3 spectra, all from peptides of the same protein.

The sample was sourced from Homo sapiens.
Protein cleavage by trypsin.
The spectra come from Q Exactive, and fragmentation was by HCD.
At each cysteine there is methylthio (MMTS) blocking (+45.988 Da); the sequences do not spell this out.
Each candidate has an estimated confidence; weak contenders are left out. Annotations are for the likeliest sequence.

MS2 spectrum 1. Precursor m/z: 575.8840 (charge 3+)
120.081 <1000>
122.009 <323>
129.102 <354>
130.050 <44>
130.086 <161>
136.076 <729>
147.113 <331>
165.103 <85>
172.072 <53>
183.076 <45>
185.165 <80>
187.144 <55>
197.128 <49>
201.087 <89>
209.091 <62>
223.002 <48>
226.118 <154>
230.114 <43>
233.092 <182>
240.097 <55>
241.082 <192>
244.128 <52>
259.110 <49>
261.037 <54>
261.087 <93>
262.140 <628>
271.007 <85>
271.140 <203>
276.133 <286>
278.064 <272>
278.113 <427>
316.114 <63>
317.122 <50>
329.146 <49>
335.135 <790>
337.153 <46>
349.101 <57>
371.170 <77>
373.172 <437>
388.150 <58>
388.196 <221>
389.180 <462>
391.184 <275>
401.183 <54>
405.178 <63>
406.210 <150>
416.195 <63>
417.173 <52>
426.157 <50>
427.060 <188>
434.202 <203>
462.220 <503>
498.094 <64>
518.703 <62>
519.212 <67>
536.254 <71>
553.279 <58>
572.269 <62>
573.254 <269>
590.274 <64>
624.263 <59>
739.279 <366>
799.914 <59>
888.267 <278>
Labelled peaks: [(147.113, "y1"), (262.140, "y2"), (391.184, "y3"), (462.220, "y4"), (590.274, "y5"), (739.279, "y6"), (888.267, "y7"), (278.113, "b2"), (335.135, "b3"), (434.202, "b4"), (129.102, "y1-H2O"), (130.086, "y1-NH3"), (244.128, "y2-H2O"), (373.172, "y3-H2O"), (572.269, "y5-H2O"), (573.254, "y5-NH3"), (261.087, "b2-NH3"), (317.122, "b3-H2O"), (416.195, "b4-H2O"), (417.173, "b4-NH3"), (406.210, "a4"), (172.072, "int NG"), (183.076, "int AE-H2O"), (201.087, "int AE"), (271.140, "int NGV"), (276.133, "int FQ"), (278.064, "int CQ"), (316.114, "int AED"), (329.146, "int QAE"), (349.101, "int CQA"), (405.178, "int FQE"), (427.060, "int CCQ"), (498.094, "int CCQA"), (120.081, "imm F"), (136.076, "imm Y")]
Top candidate: YNGVFQECCQAEDK
Certainty: 0.99

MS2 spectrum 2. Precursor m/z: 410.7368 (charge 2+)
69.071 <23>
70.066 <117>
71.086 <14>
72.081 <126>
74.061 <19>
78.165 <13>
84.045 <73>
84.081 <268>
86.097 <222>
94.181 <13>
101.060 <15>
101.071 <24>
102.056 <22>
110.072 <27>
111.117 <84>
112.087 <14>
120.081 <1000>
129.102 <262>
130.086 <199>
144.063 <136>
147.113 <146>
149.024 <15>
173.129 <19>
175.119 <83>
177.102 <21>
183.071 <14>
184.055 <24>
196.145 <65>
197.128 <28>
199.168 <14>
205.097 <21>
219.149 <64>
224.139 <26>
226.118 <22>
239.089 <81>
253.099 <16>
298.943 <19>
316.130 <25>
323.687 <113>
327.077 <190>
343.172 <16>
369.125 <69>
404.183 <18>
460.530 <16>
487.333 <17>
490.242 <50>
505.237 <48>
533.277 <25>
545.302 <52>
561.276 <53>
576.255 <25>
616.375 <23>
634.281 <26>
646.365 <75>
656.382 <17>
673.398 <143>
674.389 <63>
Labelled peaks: [(147.113, "y1"), (487.333, "y4"), (616.375, "y5"), (673.398, "y6"), (205.097, "b2"), (490.242, "b4"), (561.276, "b5"), (129.102, "y1-H2O"), (130.086, "y1-NH3"), (316.130, "b3-H2O"), (177.102, "a2"), (343.172, "int GER"), (84.045, "imm E-H2O"), (84.081, "imm K-NH3"), (86.097, "imm L/I"), (102.056, "imm E"), (112.087, "imm R-NH3"), (120.081, "imm F")]
Top candidate: FGERALK
Certainty: 0.99

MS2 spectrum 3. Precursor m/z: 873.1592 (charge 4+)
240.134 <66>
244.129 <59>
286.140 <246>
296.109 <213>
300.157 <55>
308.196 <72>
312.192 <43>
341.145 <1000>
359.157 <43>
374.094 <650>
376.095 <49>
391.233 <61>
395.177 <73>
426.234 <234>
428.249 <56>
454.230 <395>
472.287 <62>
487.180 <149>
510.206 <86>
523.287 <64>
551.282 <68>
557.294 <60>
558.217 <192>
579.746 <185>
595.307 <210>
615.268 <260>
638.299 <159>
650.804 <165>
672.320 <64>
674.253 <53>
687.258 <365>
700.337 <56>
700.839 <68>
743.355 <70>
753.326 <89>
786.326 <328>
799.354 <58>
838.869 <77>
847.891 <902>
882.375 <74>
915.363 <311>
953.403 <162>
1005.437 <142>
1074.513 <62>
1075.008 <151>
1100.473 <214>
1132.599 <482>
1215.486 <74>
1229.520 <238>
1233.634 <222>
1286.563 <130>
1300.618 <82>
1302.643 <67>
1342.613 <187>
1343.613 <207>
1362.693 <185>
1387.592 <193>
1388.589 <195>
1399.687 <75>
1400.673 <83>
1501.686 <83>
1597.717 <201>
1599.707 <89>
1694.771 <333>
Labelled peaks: [(296.109, "y2"), (395.177, "y3"), (510.206, "y4"), (638.299, "y5"), (753.326, "y6"), (882.375, "y7"), (953.403, "y8"), (1100.473, "y9"), (1215.486, "y10"), (1387.592, "y12"), (1597.717, "y14"), (799.354, "y14++"), (1694.771, "y15"), (847.891, "y15++"), (1074.513, "y19++"), (374.094, "b3"), (487.180, "b4"), (558.217, "b5"), (687.258, "b6"), (786.326, "b7"), (915.363, "b8"), (579.746, "b10++"), (1229.520, "b11"), (615.268, "b11++"), (1342.613, "b12"), (244.129, "int KD"), (300.157, "int AEV"), (308.196, "int LPP"), (312.192, "int PLT"), (341.145, "int PEN"), (359.157, "int DKD"), (428.249, "int KDAI"), (454.230, "int IPEN"), (551.282, "int PENLP"), (595.307, "int PPLTAD"), (1075.008, "y19++ 13C"), (1343.613, "b12 13C"), (1388.589, "y12 13C")]
Top candidate: SHCIAEVEKDAIPENLPPLTADFAEDKDVCK
Certainty: 0.99

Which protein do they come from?
Albumin (ALB, P02769, Bos taurus).

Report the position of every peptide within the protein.
YNGVFQECCQAEDK (184-197), FGERALK (229-235), SHCIAEVEKDAIPENLPPLTADFAEDKDVCK (310-340).

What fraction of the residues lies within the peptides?
Out of 607 residues, 52; that is 9%.